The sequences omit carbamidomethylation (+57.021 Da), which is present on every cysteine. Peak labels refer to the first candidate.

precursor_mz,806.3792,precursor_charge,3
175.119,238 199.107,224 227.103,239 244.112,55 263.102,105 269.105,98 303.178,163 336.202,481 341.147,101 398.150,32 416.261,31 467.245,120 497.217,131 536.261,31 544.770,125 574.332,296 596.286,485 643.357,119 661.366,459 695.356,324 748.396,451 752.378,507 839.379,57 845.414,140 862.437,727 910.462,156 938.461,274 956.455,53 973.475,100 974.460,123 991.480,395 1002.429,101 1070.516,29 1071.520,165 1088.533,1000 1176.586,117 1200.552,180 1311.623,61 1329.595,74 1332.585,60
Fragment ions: 175.12 (y1); 303.18 (y3); 416.26 (y4); 574.33 (y6); 661.37 (y7); 748.40 (y8); 862.44 (y9); 991.48 (y10); 1088.53 (y11); 544.77 (y11 2+); 336.20 (b3); 467.25 (b4); 596.29 (b5); 695.36 (b6); 752.38 (b7); 938.46 (b8); 1200.55 (b10); 1329.60 (b11); 643.36 (y7-H2O); 845.41 (y9-NH3); 973.48 (y10-H2O); 974.46 (y10-NH3); 1070.52 (y11-H2O); 536.26 (y11-NH3 2+); 910.46 (a8); 199.11 (internal EP-CO); 227.10 (internal EP); 263.10 (internal FD); 269.11 (internal HM); 341.15 (internal PEN); 398.15 (internal HME); 497.22 (internal VHME)
Top hit: VVHMEVGWFDEPENSSGTIGAR
How sure: very high
Next best: none found
Modifications: none
Formula: C105H157N29O35S
Bond coverage: 16 of 21
Measured neutral mass: 2416.116 Da
Residues whose order the peaks leave open: V1-H3, F9-D10, G17-T18, G20-A21

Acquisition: Source organism: Arabidopsis thaliana. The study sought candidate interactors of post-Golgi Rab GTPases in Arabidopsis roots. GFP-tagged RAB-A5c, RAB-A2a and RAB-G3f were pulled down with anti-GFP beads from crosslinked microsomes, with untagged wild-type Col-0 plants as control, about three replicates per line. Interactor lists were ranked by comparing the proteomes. Recorded for this sample: strain: Col-0; material: roots; treatment: naphthyl acetic acid; dose: 5 µM; time: 3 days after treatment (17 days growth); medium: 0.3x Murashige and Skoog, 1% sucrose, liquid; extract: anti-GFP co-immunoprecipitation of crosslinked microsomes. Protein digestion was performed with trypsin. What were the spectra measured on? Q Exactive.